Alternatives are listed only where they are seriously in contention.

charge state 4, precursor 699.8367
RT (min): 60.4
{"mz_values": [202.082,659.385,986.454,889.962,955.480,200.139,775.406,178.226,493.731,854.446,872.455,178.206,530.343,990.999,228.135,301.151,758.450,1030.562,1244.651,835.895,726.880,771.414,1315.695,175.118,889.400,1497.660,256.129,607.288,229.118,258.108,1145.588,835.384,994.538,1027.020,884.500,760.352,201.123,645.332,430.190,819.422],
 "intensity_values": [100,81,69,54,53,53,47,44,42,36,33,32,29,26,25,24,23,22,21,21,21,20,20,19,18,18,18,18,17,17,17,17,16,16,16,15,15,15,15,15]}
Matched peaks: 175.118 is y1 +R | 530.343 is y3 +LK[GG] | 659.385 is y4 +E | 758.450 is y5 +V | 1030.562 is y8 +GNT | 1145.588 is y9 +D | 1244.651 is y10 +V | 1315.695 is y11 +A | 726.880 is y12++ +H | 775.406 is y13++ +P | 854.446 is y15++ +AS | 889.962 is y16++ +A | 955.480 is y17++ +M | 990.999 is y18++ +A | 202.082 is b2 +SN | 301.151 is b3 +V | 430.190 is b4 +E | 201.123 is TV internal | 229.118 is VE internal | 256.129 is ASP internal | 258.108 is ADA internal
Candidate peptides:
1) SNVEEADAAMAASPHAVDGNTVELK[GG]R (99%)
Formula: C114H186N36O44S; Theoretical neutral mass: 2795.3144 Da; Mass error: +1.2 ppm; Explained intensity: 57%; Protein: Heterogeneous nuclear ribonucleoprotein A0 (HNRNPA0, Q13151); Organism: Homo sapiens; Observed mass: 2795.318 Da; Order not shown by the fragments: S1-N2, E5-A8, A12-S13, G19-T21, L24-K25

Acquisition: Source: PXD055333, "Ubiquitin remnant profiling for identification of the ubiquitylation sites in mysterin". The sample was sourced from Homo sapiens. Experimental condition: strain: HEK293T; material: cells; genotype: mysterin ATPase mutant (K2426A/K2775A) overexpression; extract: K-ε-GG ubiquitin remnant peptide enrichment. Digest: trypsin. Setup: Orbitrap Fusion Lumos, HCD.